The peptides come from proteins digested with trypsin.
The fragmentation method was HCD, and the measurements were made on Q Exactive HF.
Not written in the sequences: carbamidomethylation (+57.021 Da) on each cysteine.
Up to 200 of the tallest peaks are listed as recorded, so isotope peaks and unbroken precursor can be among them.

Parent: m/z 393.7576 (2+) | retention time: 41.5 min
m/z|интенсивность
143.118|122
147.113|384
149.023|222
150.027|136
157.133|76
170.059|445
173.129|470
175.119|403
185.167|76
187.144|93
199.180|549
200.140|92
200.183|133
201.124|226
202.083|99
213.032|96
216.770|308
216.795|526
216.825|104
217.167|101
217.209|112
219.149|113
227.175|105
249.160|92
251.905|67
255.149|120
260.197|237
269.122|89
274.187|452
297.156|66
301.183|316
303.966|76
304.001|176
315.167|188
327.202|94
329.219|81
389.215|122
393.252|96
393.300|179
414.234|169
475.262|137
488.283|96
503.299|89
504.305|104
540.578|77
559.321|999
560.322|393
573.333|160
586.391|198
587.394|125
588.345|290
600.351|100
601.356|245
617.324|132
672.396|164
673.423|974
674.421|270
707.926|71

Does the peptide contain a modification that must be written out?
No, none.

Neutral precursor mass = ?
From (m/z − 1.00728) × 2 we get 785.501 Da.

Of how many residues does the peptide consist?
7 residues in total.

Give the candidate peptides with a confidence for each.
* ISNIVIK: strong, 90%

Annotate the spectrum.
147.11 -> y1, 260.20 -> y2, 586.39 -> y5, 673.42 -> y6, 201.12 -> b2, 315.17 -> b3, 297.16 -> b3-H2O, 173.13 -> a2, 327.20 -> internal-NIV, 414.23 -> internal-SNIV, 587.39 -> y5 isotope, 674.42 -> y6 isotope

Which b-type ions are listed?
b2 and b3.

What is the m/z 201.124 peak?
What appears at m/z 201.124 is b2, namely the first 2 residues (IS), charge 1+.